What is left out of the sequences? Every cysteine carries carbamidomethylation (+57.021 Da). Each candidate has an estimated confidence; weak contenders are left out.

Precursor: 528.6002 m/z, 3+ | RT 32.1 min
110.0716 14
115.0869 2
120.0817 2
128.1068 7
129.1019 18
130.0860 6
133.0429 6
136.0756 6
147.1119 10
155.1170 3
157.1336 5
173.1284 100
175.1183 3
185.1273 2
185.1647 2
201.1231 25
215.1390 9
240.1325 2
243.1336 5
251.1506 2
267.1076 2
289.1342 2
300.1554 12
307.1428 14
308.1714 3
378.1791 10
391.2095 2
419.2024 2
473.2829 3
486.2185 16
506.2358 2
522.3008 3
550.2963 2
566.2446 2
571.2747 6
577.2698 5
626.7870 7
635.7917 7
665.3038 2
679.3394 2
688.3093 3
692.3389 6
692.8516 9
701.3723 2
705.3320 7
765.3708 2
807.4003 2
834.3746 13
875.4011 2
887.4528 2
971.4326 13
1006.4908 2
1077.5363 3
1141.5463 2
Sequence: TVIEGLHEQAQACK
Estimated confidence: very strong, 99%
Formula: C66H110N20O23S | Calculated mass: 1582.7773 Da | Error: +0.9 ppm | Share of listed intensity explained: 81% | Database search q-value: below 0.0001 | Observed mass: 1582.779 Da
Fragment ions: imm. H (110.07); y1-18 (129.10); y1-17 (130.09); imm. C(cam) (133.04); y1 (147.11); a2 (173.13); b2 (201.12); internal IE-28 (215.14); internal IE (243.13); internal LH (251.15); internal HE (267.11); y2-18 (289.13); internal IEG (300.16); y2 (307.14); internal GLH (308.17); y3 (378.18); y8^2+ (486.22); y4 (506.24); y10^2+ (571.27); y5 (577.27); y11-18^2+ (626.79); y11^2+ (635.79); y6-17 (688.31); y12^2+ (692.34); y6 (705.33); y7 (834.37); y8 (971.43); y10 (1141.55)

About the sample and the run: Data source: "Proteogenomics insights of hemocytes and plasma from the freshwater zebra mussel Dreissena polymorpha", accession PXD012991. Organism(s): Dreissena polymorpha. Protein cleavage by trypsin. Note that the instrument was Q Exactive.